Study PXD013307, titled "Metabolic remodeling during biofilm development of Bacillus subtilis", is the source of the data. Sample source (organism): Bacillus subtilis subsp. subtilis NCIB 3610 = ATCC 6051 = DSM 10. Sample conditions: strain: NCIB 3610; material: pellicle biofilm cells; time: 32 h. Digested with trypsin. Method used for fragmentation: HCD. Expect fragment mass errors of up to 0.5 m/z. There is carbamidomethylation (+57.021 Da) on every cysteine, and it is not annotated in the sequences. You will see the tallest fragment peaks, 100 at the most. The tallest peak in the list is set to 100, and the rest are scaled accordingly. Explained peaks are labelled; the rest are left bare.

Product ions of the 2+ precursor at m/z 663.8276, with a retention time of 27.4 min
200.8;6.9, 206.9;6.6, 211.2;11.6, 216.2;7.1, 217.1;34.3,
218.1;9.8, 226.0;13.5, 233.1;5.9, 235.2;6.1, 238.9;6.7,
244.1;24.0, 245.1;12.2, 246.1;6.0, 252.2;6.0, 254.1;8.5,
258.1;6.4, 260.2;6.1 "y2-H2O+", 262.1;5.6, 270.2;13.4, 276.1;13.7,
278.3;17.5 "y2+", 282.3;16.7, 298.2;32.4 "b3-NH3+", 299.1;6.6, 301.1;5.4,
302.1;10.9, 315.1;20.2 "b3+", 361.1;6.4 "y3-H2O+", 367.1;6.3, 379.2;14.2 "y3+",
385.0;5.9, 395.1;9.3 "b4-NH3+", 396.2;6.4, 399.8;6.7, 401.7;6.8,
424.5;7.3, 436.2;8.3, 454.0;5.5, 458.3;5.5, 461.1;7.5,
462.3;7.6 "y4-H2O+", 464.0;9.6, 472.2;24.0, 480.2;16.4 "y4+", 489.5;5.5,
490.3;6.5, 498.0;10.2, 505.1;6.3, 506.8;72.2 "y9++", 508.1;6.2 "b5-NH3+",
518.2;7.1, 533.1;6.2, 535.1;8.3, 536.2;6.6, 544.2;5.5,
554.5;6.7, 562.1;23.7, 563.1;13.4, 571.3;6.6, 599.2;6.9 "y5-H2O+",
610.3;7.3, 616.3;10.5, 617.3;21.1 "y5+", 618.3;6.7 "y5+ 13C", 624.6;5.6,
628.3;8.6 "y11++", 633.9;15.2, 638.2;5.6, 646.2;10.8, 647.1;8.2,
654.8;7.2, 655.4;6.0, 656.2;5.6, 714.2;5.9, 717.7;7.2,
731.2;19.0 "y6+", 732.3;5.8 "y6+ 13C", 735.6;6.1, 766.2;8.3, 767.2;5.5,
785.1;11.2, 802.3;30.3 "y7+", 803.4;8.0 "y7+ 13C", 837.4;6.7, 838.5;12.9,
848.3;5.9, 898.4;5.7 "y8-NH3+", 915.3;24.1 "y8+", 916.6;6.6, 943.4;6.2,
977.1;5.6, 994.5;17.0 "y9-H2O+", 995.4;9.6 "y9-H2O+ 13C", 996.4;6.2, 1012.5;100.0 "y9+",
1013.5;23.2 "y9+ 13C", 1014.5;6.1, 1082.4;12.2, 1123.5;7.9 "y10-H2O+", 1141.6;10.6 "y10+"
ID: ANEPLANHTTMK (confidence 0.99)
Error: +0.6 ppm
Share of listed intensity explained: 44%
Cleavages seen: 10 of 11
Protein match: UDP-N-acetylenolpyruvoylglucosamine reductase (murB, P18579)
Location: 18-29
Taxon: Bacillus subtilis
Measured neutral mass: 1325.641 Da
Cleavage: one end was not made by the enzyme
Stretches of unproven order: M11-K12